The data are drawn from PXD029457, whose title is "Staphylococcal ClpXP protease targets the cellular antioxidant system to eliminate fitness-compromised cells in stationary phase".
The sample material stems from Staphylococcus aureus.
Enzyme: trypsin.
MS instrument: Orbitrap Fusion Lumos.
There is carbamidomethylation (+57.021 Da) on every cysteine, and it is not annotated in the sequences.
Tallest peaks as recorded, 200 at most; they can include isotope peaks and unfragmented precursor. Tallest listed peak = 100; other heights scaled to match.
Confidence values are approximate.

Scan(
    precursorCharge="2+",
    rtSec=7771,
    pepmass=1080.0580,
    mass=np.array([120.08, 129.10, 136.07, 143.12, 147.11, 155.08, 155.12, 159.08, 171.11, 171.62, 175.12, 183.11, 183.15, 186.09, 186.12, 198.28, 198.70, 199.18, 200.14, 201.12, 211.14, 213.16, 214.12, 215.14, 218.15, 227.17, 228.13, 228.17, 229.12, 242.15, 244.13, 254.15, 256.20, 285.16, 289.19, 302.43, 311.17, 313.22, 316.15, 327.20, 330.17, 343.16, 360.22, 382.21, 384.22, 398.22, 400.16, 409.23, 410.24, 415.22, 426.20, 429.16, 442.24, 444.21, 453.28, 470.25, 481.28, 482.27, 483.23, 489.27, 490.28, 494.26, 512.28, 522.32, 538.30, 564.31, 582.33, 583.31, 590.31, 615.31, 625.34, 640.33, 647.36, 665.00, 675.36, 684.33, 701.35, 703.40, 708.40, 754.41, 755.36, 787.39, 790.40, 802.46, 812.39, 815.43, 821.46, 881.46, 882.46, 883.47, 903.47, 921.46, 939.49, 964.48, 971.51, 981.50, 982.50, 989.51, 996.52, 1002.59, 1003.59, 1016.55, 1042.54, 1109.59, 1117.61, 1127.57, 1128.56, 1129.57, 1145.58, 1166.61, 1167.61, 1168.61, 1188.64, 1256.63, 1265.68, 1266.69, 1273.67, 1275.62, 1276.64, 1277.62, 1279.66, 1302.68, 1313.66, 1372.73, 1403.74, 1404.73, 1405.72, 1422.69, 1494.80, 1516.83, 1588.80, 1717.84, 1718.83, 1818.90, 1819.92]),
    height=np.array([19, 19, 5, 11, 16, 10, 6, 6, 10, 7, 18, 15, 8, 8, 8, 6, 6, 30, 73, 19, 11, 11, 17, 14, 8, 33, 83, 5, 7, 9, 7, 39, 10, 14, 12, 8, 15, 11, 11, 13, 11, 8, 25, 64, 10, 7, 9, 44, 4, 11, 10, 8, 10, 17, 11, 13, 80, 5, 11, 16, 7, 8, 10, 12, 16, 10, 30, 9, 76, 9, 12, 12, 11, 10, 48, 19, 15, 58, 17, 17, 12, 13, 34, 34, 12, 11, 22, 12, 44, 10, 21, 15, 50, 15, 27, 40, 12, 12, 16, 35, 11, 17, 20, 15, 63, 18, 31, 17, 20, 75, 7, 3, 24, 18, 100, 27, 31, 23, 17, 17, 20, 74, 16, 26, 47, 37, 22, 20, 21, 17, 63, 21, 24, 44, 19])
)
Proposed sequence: AGVITESEVQEIIDHFIMK
Probability correct: 0.99
Competing matches: none
PTMs: none
Elemental formula: C96H155N23O31S
Precursor error: +1.6 ppm
Protein match: Formate acetyltransferase (pflB, Q99WZ7)
Position in protein: 289-307
Species: Staphylococcus aureus
Neutral mass: 2158.101 Da
Residues whose order the peaks leave open: A1-V3, S7-E8, F16-M18
Peak annotations: 228.13 (b3), 200.14 (a3), 1588.80 (y13), 675.36 (y5), 1818.90 (y15), 790.40 (y6), 1128.56 (y9-NH3), 1273.67 (y10), 1372.73 (y11), 1718.83 (y14 isotope), 1717.84 (y14), 903.47 (y7), 1145.58 (y9), 120.08 (imm(F)), 129.10 (y1-H2O), 1127.57 (y9-H2O), 1256.63 (b12), 444.21 (int. SEVQ), 1016.55 (y8), 538.30 (y4), 147.11 (y1), 996.52 (b10-H2O), 787.39 (b8), 640.33 (b7-H2O), 398.22 (int. HFI)